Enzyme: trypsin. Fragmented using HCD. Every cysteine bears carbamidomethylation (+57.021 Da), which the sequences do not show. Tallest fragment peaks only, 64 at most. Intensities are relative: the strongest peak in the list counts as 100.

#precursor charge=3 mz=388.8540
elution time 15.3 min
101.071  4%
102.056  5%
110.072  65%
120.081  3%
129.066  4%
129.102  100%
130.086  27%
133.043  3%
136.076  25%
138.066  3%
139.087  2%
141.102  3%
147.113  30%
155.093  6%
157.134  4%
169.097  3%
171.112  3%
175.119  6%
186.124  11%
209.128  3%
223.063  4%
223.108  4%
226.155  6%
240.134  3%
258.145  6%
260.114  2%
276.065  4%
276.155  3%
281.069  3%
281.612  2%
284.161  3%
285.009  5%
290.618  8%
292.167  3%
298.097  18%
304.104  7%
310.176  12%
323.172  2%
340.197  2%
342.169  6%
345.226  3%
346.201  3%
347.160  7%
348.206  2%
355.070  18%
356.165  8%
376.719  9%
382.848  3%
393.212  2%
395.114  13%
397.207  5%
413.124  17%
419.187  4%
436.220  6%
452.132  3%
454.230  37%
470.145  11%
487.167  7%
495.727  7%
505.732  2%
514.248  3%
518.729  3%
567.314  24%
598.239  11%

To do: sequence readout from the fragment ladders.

In neutral form, the 3+ precursor at m/z 388.8540 has a mass of 1163.540 Da.

Beginning at water plus a proton (19.018), read the y ions from the C-terminus:
y1 147.113: +128.095 = K
y2 310.176: +163.063 = Y
y3 397.207: +87.031 = S
y4 454.230: +57.023 = G
y5 567.314: +113.084 = L/I
The last y ion falls 597.23 short of MH+, which corresponds to an unread stretch

Beginning at a proton (1.007), read the b ions from the N-terminus:
b2 298.097: +297.090 = a gap (could be C(+57.02) + H, in either order)
b3 413.124: +115.027 = possibly D
b4 470.145: +57.021 = G
b5 598.239: +128.094 = K

That gives {297.090}{115.027}GKLGSYK; these steps do not settle the rest. I and L are not distinguished.

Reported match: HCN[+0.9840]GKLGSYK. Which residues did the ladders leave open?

297.090 Da is HC[+57.0215], whose residues add up to 297.090.
115.027 Da is N[+0.9840], whose residues add up to 115.027.
Its calculated mass is 1163.539 Da, and the precursor gives 1163.540.

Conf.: very strong, 99%
Labelled peaks: y1 = 147.113, y2 = 310.176, y3 = 397.207, y4 = 454.230, y5 = 567.314, y5²⁺ = 284.161, y6²⁺ = 348.206, y7²⁺ = 376.719, y9²⁺ = 514.248, b2 = 298.097, b3 = 413.124, b4 = 470.145, b5 = 598.239, b6²⁺ = 356.165, y1-H2O = 129.102, y1-NH3 = 130.086, y2-H2O = 292.167, y4-H2O = 436.220, y9-NH3²⁺ = 505.732, b3-H2O = 395.114, b4-H2O = 452.132, b5-H2O²⁺ = 290.618, b6-H2O²⁺ = 347.160, b8-H2O²⁺ = 419.187, parent-H2O³⁺ = 382.848, internal LG = 171.112, internal GK = 186.124, internal LGS-H2O = 240.134, internal LGS = 258.145, internal CN[+0.9840] = 276.065, imm(H) = 110.072, imm(C(cam)) = 133.043, imm(Y) = 136.076